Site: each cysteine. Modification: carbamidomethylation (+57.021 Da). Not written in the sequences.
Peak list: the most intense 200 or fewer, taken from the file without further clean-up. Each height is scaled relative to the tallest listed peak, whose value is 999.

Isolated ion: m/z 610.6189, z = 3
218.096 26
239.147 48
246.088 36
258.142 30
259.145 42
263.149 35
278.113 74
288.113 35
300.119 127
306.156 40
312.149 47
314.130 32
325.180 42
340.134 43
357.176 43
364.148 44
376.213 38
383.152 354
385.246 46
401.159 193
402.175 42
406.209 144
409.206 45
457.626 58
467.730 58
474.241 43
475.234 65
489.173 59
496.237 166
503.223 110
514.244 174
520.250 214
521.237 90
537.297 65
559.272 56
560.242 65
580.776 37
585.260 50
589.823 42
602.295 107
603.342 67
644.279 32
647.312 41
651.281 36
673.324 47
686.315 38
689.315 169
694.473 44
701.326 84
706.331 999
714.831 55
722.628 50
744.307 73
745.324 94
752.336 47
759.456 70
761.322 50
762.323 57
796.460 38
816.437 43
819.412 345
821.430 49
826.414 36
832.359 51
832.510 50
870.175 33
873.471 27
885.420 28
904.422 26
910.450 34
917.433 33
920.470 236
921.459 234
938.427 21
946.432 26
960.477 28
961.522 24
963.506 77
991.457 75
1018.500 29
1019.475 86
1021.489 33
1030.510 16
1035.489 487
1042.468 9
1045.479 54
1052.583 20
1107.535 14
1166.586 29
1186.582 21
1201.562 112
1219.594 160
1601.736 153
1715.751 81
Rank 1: DIQSVYLDTTFCDPR
Assignment confidence: 80%
Measured neutral mass: 1828.835 Da
Fragment annotation: b_6 at 706.331 | b_9 at 1035.489 | b_7 at 819.412 | b_6-17 at 689.315 | y_13 at 1601.736 | b_3 at 357.176 | b_8-17 at 917.433 | y_10^2+ at 644.279

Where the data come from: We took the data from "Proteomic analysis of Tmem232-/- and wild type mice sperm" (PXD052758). The sample is from Mus musculus. Conditions of this sample: material: sperm from caudal epididymis; time: 8 weeks old; multiplexed genotypes: Tmem232 knockout and wild type. The digestion used trypsin. Measured on timsTOF Pro. The software merged each recognised isotope cluster into one peak at charge 1.